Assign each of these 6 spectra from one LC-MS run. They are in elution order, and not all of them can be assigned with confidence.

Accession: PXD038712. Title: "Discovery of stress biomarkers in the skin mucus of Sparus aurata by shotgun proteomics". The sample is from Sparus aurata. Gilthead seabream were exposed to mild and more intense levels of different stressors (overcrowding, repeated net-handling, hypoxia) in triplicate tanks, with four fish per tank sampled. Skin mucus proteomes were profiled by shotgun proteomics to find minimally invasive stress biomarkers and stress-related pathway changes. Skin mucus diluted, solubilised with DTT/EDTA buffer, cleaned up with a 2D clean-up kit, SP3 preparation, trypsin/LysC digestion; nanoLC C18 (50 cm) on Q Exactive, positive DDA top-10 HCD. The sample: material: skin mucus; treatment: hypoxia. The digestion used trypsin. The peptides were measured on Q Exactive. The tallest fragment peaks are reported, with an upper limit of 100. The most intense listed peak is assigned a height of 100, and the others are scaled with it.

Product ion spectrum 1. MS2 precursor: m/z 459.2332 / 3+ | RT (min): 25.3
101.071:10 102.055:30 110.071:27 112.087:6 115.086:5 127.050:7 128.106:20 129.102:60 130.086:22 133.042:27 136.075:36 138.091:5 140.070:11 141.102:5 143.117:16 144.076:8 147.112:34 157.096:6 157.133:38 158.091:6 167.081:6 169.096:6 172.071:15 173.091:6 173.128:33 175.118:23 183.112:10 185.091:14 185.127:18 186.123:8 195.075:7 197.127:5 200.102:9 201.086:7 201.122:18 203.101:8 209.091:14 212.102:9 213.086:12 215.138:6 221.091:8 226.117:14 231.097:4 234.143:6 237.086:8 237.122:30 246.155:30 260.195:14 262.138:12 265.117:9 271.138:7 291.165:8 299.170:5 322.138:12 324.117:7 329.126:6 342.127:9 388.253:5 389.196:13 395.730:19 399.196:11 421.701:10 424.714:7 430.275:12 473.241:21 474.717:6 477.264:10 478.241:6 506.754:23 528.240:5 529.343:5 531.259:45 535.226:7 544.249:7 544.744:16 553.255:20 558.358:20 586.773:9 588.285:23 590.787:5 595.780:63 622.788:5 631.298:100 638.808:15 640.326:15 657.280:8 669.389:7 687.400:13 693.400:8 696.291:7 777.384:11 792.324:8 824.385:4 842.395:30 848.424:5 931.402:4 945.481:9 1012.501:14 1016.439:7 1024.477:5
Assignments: 102.06 = Imm-E | 110.07 = Imm-H | 129.10 = y1-H2O | 130.09 = y1-NH3 | 136.08 = Imm-Y | 147.11 = y1 | 173.13 = a2 | 183.11 = b2-H2O | 200.10 = y3^2+ | 201.12 = b2 | 262.14 = y2 | 322.14 = internal-TYG | 399.20 = y3 | 421.70 = y7^2+ | 478.24 = y8^2+ | 506.75 = y9^2+ | 528.24 = y4 | 588.29 = y10^2+ | 638.81 = y11^2+ | 657.28 = y5 | 824.39 = y7-H2O | 842.40 = y7 | 1012.50 = y9
Proposed peptide: VTYGIGKEEHDK - very high, 99%
Precursor error: -0.1 ppm; Taxon: Sparus aurata; Measured neutral mass: 1374.678 Da
Probable co-eluting peptide: NGVC[+57.0215]PAHYSVGSK (3+), giving 172.07 = b2 | 234.14 = y2 | 271.14 = b3 | 291.17 = y3 | 477.26 = y5 | 640.33 = y6 | 777.38 = y7 | 848.42 = y8

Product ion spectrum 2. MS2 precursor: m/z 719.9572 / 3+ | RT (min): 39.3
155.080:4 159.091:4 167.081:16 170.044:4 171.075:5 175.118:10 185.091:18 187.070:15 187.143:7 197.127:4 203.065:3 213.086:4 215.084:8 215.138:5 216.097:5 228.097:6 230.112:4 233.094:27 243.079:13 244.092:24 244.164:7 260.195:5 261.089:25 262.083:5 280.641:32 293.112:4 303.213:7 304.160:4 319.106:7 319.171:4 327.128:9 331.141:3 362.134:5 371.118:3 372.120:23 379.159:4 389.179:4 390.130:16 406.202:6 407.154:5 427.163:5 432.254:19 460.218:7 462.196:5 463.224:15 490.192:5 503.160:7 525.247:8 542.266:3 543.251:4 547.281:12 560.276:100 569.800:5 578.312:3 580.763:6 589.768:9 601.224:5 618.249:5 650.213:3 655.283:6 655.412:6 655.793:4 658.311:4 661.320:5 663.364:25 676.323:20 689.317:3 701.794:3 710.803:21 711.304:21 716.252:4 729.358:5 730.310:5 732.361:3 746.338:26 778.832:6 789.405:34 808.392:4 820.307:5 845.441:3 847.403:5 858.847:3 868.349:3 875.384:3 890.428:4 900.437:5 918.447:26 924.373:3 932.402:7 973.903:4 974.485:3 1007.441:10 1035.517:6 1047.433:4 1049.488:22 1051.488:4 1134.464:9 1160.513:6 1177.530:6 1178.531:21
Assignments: 175.12 = y1 | 216.10 = a3 | 244.09 = b3 | 280.64 = y6^2+ | 319.17 = y3 | 327.13 = internal-PDN | 379.16 = a4 | 389.18 = y4-NH3 | 406.20 = y4 | 407.15 = b4 | 463.22 = y5 | 490.19 = internal-YPDN | 542.27 = y6-H2O | 543.25 = y6-NH3 | 560.28 = y6 | 601.22 = b6-H2O | 618.25 = internal-PDNYQ | 689.32 = y7 | 716.25 = b7-NH3 | 746.34 = y8 | 875.38 = y9 | 932.40 = y10 | 1047.43 = y11 | 1134.46 = y12
Proposed peptide: GGEYPDNYQSDGEGEPGSGSR - very high, 99%
Precursor error: -1.0 ppm; Taxon: Sparus aurata; Measured neutral mass: 2156.850 Da
Probable co-eluting peptide: EMEMELEDERK (2+), giving 261.09 = b2 | 303.21 = y2 | 390.13 = b3 | 432.25 = y3 | 547.28 = y4 | 650.21 = b5 | 676.32 = y5 | 789.41 = y6 | 918.45 = y7 | 1049.49 = y8 | 1178.53 = y9

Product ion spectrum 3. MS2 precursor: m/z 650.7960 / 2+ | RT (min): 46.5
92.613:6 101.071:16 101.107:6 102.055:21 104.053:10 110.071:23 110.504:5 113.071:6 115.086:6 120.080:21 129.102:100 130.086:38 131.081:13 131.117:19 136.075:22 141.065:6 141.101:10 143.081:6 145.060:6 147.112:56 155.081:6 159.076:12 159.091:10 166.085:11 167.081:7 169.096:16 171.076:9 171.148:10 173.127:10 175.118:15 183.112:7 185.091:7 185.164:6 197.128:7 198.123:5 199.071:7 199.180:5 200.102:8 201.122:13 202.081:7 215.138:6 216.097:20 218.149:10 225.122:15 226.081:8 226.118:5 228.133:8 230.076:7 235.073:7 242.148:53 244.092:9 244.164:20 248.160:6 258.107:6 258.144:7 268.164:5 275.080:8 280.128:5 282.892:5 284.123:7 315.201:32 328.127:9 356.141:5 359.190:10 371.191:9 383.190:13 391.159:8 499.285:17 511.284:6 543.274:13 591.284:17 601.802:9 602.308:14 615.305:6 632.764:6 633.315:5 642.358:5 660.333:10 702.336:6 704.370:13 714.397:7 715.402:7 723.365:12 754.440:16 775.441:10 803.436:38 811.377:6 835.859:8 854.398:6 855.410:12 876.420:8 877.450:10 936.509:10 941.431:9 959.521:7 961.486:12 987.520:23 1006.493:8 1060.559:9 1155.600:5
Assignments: 101.11 = Imm-K | 104.05 = Imm-M | 120.08 = Imm-F | 129.10 = y1-H2O | 130.09 = y1-NH3 | 131.08 = a2 | 141.07 = b2-H2O | 147.11 = y1 | 159.08 = b2 | 216.10 = b3 | 723.37 = y7 | 854.40 = y8 | 941.43 = y9
Proposed peptide: ASGGSSMDGFSAVK - high, 90%
Precursor error: +0.7 ppm; Taxon: Sparus aurata; Measured neutral mass: 1299.577 Da

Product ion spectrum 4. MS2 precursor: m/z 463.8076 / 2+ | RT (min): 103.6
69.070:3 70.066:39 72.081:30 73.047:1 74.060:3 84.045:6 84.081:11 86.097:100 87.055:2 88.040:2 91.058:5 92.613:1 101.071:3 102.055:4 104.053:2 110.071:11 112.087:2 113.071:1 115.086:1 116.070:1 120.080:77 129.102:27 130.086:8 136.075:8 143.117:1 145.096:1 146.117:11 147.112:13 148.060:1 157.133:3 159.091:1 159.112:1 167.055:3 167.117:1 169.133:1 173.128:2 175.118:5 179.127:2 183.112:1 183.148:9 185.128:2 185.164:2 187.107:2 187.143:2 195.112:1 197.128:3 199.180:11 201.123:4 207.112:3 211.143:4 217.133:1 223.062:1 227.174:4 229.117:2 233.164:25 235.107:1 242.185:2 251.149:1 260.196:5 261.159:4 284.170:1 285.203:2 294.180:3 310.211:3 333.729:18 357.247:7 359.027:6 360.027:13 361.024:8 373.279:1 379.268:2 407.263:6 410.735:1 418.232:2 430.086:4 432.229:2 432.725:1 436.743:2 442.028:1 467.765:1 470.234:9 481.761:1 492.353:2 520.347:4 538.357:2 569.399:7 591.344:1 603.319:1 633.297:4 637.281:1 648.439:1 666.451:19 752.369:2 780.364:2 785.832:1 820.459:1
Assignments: 70.07 = Imm-P | 72.08 = Imm-V | 84.08 = Imm-K-NH3 | 86.10 = Imm-L/I | 120.08 = Imm-F | 129.10 = y1-H2O | 130.09 = y1-NH3 | 147.11 = y1 | 167.12 = internal-PP-CO | 169.13 = internal-VP-CO | 183.15 = internal-PL-CO | 185.16 = a2 | 195.11 = internal-PP | 197.13 = internal-VP | 199.18 = internal-LI-CO | 211.14 = internal-PL | 227.17 = internal-LI | 233.16 = internal-IF-CO | 261.16 = internal-IF | 294.18 = y2 | 310.21 = b3 | 379.27 = a4 | 407.26 = b4 | 492.35 = a5 | 520.35 = b5
Proposed peptide: IVPPLIFK - moderate, 70%
Measured neutral mass: 925.601 Da

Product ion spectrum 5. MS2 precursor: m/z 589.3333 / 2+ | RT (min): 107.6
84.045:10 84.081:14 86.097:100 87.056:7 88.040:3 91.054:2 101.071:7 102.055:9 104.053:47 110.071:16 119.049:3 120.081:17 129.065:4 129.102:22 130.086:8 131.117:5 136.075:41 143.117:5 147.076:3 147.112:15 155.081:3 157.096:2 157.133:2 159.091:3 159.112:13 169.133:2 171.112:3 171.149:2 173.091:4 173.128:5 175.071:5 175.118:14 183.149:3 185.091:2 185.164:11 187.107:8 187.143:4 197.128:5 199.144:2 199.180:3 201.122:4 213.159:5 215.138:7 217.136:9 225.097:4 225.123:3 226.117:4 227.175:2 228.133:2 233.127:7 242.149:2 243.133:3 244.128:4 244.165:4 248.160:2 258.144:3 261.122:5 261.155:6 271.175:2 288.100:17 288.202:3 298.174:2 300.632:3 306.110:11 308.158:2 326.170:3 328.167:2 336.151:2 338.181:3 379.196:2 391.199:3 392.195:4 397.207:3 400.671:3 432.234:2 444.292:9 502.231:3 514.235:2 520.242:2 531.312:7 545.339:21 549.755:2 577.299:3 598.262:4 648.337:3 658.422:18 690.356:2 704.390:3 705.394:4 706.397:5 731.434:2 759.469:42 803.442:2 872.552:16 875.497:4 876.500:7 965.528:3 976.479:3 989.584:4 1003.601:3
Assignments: 86.10 = Imm-L/I | 104.05 = Imm-M | 129.10 = internal-GV-CO | 147.08 = a2 | 157.10 = internal-GV | 175.07 = b2 | 175.12 = y1 | 185.16 = internal-VL-CO | 187.14 = internal-LT-CO | 197.13 = internal-LT-H2O | 213.16 = internal-VL | 215.14 = internal-LT | 258.14 = internal-TGV | 271.18 = y2-NH3 | 288.10 = b3-H2O | 288.20 = y2 | 306.11 = b3 | 444.29 = y4 | 502.23 = b5-H2O | 520.24 = b5 | 545.34 = y5 | 658.42 = y6 | 759.47 = y7 | 872.55 = y8 | 1003.60 = y9
Proposed peptide: SSMLTITGVLR - very high, 99%
Precursor error: -1.4 ppm; Measured neutral mass: 1176.652 Da

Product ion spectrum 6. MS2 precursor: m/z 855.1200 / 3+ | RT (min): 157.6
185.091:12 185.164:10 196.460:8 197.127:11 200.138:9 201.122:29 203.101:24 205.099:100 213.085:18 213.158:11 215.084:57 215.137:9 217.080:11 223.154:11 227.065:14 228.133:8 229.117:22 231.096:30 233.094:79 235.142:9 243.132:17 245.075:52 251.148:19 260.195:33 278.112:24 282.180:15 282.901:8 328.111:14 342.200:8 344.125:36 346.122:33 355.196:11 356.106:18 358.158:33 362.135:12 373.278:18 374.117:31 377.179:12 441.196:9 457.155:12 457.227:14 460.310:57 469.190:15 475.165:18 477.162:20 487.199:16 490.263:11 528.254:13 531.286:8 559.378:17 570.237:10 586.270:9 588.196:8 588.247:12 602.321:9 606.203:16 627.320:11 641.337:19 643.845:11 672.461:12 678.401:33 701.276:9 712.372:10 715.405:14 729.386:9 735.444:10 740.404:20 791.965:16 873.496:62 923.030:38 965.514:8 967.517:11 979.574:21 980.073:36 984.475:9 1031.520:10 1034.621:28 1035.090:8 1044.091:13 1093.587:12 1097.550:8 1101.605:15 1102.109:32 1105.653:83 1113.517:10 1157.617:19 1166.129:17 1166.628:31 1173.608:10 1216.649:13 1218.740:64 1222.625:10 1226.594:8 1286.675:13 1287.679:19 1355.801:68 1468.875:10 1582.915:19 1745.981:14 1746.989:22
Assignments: 185.16 = internal-LV-CO | 200.14 = internal-NI-CO | 201.12 = internal-SL | 203.10 = internal-TE-CO | 205.10 = a2 | 213.09 = internal-TE-H2O | 213.16 = internal-LV | 215.08 = b2-H2O | 215.14 = internal-EL-CO | 217.08 = internal-ED-CO | 223.15 = internal-IH-CO | 227.07 = internal-ED-H2O | 228.13 = internal-NI | 231.10 = internal-TE | 233.09 = b2 | 243.13 = internal-EL | 245.08 = internal-ED | 251.15 = internal-IH | 260.20 = y2 | 278.11 = internal-YN | 328.11 = internal-TED-H2O | 342.20 = internal-ELV | 344.13 = b3-H2O | 346.12 = internal-TED | 356.11 = internal-EDE-H2O | 358.16 = internal-DEL | 362.14 = b3 | 373.28 = y3 | 374.12 = internal-EDE | 377.18 = internal-VYN | 457.23 = internal-DELV | 460.31 = y4 | 475.17 = internal-TEDE | 477.16 = b4 | 487.20 = internal-EDEL | 490.26 = internal-LVYN | 528.25 = internal-YNIH | 559.38 = y5 | 588.20 = b5-H2O | 606.20 = b5 | 672.46 = y6 | 678.40 = y12^2+ | 701.28 = b6-H2O | 791.97 = y14^2+ | 873.50 = y15^2+ | 923.03 = y16^2+ | 979.57 = y17^2+ | 980.07 = y17^2+ iso1 | 1034.62 = y9 | 1035.09 = y18-H2O^2+ | 1044.09 = y18^2+ | 1101.61 = y19^2+ | 1102.11 = y19^2+ iso1 | 1105.65 = y10 | 1157.62 = y20-NH3^2+ | 1166.13 = y20^2+ | 1166.63 = y20^2+ iso1 | 1216.65 = y21^2+ | 1218.74 = y11 | 1355.80 = y12 | 1468.88 = y13 | 1582.92 = y14 | 1745.98 = y15 | 1746.99 = y15 iso1
Proposed peptide: MTEDELVYNIHLATNFLVSLLK - very high, 99%
Precursor error: -0.9 ppm; Taxon: Sparus aurata; Measured neutral mass: 2562.338 Da